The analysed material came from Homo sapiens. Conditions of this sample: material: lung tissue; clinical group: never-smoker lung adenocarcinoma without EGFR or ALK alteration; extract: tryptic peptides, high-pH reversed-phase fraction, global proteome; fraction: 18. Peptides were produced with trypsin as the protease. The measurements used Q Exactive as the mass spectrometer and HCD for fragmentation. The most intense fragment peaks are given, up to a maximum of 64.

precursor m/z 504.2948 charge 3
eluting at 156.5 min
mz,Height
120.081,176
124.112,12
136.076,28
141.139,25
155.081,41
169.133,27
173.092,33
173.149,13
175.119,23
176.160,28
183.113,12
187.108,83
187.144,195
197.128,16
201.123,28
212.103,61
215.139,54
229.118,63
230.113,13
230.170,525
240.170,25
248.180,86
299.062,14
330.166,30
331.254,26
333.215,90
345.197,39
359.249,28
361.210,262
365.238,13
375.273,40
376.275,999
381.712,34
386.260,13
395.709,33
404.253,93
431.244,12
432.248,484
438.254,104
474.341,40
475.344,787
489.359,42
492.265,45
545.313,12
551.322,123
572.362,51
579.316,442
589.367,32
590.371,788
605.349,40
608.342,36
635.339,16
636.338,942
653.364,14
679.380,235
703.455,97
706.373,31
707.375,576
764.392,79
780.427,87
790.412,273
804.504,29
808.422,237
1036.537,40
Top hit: (tmt)-MAFGATLDVK(tmt)
Confidence in the match: 99%
Lower-ranked matches: none
Elemental formula: C63[13C]8H117N13[15N]2O18S
Error: -0.3 ppm
Matched intensity: 88%
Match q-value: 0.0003
Protein: Protein transport protein Sec23B (SEC23B, Q15437)
Protein positions: 402-411
Species: Homo sapiens
Explained peaks: 376.275 [y1], 475.344 [y2], 590.371 [y3], 703.455 [y4], 804.504 [y5], 361.210 [b1], 432.248 [b2], 579.316 [b3], 636.338 [b4], 707.375 [b5], 808.422 [b6], 1036.537 [b8], 359.249 [y1-NH3], 572.362 [y3-H2O], 790.412 [b6-H2O], 333.215 [a1], 404.253 [a2], 551.322 [a3], 608.342 [a4], 679.380 [a5], 780.427 [a6], 155.081 [int AT-H2O], 173.092 [int AT], 187.144 [int TL-CO], 197.128 [int TL-H2O], 201.123 [int LD-CO], 212.103 [int GAT-H2O], 215.139 [int TL], 229.118 [int LD], 230.113 [int GAT], 330.166 [int TLD], 120.081 [imm. F], 230.170 [intact tag]